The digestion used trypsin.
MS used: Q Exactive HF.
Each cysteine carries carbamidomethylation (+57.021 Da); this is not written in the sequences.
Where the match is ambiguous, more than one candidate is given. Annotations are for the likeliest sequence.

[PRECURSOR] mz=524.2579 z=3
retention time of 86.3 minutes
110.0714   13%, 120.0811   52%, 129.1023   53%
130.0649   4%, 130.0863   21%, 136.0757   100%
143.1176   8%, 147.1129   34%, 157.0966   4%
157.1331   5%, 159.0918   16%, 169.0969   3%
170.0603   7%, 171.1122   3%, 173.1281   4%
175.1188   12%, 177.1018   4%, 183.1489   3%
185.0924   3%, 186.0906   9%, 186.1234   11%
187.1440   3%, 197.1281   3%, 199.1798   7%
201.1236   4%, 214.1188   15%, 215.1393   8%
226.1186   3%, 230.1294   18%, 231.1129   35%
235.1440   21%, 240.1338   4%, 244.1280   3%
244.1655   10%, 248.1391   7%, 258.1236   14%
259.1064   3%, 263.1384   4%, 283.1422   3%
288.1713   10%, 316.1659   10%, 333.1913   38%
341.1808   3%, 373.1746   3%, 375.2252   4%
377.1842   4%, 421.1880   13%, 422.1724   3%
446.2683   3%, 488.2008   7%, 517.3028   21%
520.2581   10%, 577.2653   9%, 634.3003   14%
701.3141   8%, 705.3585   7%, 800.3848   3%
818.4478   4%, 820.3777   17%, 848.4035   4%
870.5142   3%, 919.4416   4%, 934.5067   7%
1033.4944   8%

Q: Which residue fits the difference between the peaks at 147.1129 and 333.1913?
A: Measured gap 186.0784 versus residue mass 186.0793: a match to tryptophan (W).

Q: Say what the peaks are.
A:
- Imm-F, 120.0811
- y1-H2O, 129.1023
- y1-NH3, 130.0863
- Imm-Y, 136.0757
- y1, 147.1129
- Imm-W, 159.0918
- int VN-CO, 186.1234
- int VN, 214.1188
- int YV-CO, 235.1440
- int DK, 244.1280
- a2, 248.1391
- b2-H2O, 258.1236
- b2-NH3, 259.1064
- int YV, 263.1384
- y2-NH3, 316.1659
- y2, 333.1913
- int DKE, 373.1746
- int YVN, 377.1842
- b3-H2O, 421.1880
- b3-NH3, 422.1724
- int DKED, 488.2008
- b4-H2O, 520.2581
- y4, 577.2653
- b5-H2O, 634.3003
- y5, 705.3585
- y6, 820.3777
- b7-H2O, 848.4035
- y7, 919.4416
- y8, 1033.4944

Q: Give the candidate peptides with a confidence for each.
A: QFYVNVDKEDWK
Conf.: high, 99%

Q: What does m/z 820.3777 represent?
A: m/z 820.3777, ion y6, the last 6 residues (DKEDWK), charge 1+.

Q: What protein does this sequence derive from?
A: RNA helicase (LOC100777628, A0A0R0FUV4), residues 255 to 266.

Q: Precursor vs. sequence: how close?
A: Computed m/z 524.2561, giving +3.5 ppm error.